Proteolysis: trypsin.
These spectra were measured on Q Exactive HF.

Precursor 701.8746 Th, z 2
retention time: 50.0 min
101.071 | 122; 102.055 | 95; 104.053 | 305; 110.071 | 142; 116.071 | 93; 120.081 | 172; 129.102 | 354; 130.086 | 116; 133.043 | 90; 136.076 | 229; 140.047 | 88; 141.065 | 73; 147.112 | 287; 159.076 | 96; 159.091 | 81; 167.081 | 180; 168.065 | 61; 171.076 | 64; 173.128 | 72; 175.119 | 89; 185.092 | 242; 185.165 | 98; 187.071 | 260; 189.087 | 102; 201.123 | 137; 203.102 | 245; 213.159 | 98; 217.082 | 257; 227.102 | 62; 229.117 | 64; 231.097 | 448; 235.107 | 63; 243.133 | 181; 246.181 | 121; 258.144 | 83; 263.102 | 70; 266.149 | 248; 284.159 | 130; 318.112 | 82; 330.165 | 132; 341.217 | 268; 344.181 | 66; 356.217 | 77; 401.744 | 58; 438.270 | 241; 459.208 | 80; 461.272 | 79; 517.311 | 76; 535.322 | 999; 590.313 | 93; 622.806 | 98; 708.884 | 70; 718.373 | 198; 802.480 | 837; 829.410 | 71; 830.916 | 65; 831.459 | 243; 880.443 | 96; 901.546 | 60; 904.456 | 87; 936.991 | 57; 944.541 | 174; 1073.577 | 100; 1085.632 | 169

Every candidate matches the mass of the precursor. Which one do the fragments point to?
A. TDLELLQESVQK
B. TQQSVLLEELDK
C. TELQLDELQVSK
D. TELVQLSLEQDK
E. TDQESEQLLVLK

It's A: TDLELLQESVQK. b and y ion matches: 10 for A, 1 for B, 5 for C, 3 for D and 2 for E.

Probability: 0.99
Fragment ions: 101.071 -> Q immonium, 102.055 -> E immonium, 129.102 -> y1-18, 130.086 -> y1-17, 147.112 -> y1, 189.087 -> a2, 217.082 -> b2, 258.144 -> y2-17, 330.165 -> b3, 459.208 -> b4, 461.272 -> y4, 590.313 -> y5, 718.373 -> y6, 831.459 -> y7, 944.541 -> y8, 1073.577 -> y9